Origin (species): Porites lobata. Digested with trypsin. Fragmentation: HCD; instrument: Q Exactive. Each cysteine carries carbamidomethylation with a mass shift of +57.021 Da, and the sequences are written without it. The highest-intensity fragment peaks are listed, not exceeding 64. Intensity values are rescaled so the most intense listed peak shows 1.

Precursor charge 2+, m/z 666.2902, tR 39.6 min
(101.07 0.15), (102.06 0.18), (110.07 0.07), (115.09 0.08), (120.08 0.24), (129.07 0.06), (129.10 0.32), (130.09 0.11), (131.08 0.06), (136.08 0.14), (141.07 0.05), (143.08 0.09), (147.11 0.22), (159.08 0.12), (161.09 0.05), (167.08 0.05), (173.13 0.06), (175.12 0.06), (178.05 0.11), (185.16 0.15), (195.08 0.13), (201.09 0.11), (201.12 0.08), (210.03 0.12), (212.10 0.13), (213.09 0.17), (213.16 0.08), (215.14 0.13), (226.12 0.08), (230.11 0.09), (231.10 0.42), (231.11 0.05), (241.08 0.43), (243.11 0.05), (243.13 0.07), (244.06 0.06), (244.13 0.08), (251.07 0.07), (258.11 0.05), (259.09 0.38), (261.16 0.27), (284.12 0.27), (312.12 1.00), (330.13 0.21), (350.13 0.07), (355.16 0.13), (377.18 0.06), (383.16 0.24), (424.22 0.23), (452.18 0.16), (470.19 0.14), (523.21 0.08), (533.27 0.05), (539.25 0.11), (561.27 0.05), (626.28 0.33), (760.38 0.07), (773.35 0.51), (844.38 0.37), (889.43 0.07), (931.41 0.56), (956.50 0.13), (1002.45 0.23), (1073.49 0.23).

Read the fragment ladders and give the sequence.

The 2+ precursor at m/z 666.2902 corresponds to a neutral mass of 1330.566 Da.

y ladder from the C-terminus, baseline water + proton = 19.018:
y1 147.11: +128.09 = K
y2 261.16: +114.05 = N
y3 424.22: +163.06 = Y
y4 539.25: +115.03 = D
y5 626.28: +87.03 = S
y6 773.35: +147.07 = F
y7 844.38: +71.03 = A
y8 931.41: +87.03 = S
y9 1002.45: +71.04 = A
y10 1073.49: +71.04 = A
Remaining mass between the last y ion and MH+: 258.08 = maybe E + E

The b ions, taken from the N-terminus, build up from a proton (1.007):
b2 259.09: +258.08 = maybe E + E
b3 330.13: +71.04 = A

Combined: [258.08]AASAFSDYNK. These steps give only the mass of each gap.

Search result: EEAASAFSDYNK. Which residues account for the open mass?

258.08 Da is EE, whose residues add up to 258.085.
Total: 1330.568 Da calculated, 1330.566 Da from the precursor.

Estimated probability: 99%
Annotated peaks:
102.06  a1
115.09  internal-AA-CO
120.08  immonium F
129.10  y1-H2O
130.09  y1-NH3
131.08  internal-AS-CO
136.08  immonium Y
141.07  internal-AS-H2O
143.08  internal-AA
147.11  y1
159.08  internal-AS
201.09  internal-EA
212.10  internal-AAS-H2O
230.11  internal-AAS
231.10  a2
241.08  b2-H2O
244.13  y2-NH3
259.09  b2
261.16  y2
312.12  b3-H2O
330.13  b3
350.13  internal-FSD
377.18  internal-ASAF
383.16  b4-H2O
424.22  y3
470.19  b5-H2O
539.25  y4
626.28  y5
773.35  y6
844.38  y7
931.41  y8
1002.45  y9
1073.49  y10